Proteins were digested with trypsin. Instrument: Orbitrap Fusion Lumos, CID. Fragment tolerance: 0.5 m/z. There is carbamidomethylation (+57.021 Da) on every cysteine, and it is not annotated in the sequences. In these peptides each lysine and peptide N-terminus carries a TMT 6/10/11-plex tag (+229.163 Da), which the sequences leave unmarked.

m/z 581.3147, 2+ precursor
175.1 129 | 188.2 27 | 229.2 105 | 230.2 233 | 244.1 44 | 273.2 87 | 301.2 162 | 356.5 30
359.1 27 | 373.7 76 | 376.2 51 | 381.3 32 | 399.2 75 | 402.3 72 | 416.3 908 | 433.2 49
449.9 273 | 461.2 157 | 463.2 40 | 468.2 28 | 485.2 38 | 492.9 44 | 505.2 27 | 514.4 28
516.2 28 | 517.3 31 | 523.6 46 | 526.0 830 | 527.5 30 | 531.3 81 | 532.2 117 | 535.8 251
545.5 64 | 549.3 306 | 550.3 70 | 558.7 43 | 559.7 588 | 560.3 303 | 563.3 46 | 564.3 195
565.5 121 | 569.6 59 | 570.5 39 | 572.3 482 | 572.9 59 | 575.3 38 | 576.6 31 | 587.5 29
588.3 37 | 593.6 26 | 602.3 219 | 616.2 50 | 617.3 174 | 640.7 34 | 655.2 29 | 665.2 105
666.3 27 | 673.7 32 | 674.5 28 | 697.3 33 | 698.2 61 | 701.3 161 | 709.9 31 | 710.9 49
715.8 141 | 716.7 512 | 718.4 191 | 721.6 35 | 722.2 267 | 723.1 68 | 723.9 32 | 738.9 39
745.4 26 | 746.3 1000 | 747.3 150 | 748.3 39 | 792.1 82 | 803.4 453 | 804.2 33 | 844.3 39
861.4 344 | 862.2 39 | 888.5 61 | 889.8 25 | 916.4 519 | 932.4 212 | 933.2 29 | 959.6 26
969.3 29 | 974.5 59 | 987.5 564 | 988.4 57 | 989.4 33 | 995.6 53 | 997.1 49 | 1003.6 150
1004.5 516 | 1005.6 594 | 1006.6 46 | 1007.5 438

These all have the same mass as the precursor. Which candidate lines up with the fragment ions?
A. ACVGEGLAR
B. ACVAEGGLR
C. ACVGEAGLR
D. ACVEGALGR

Select A (ACVGEGLAR). The number of matched b and y ions is 16 for A, 10 for B, 13 for C and 10 for D.

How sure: confident, 99%
Interpreted peaks: 175.1 y1+, 229.2 y2-NH3+, 273.2 a1+ or y5++, 301.2 b1+, 399.2 y4-NH3+, 416.3 y4+, 433.2 a2+, 461.2 b2+, 532.2 a3+, 560.3 b3+, 572.3 precursor-H2O++, 602.3 y6+, 617.3 b4+, 701.3 y7+, 718.4 a5+, 746.3 b5+, 747.3 b5+ isotope, 803.4 b6+, 804.2 b6+ isotope, 861.4 y8+, 862.2 y8+ isotope, 888.5 a7+, 916.4 b7+, 987.5 b8+, 988.4 b8+ isotope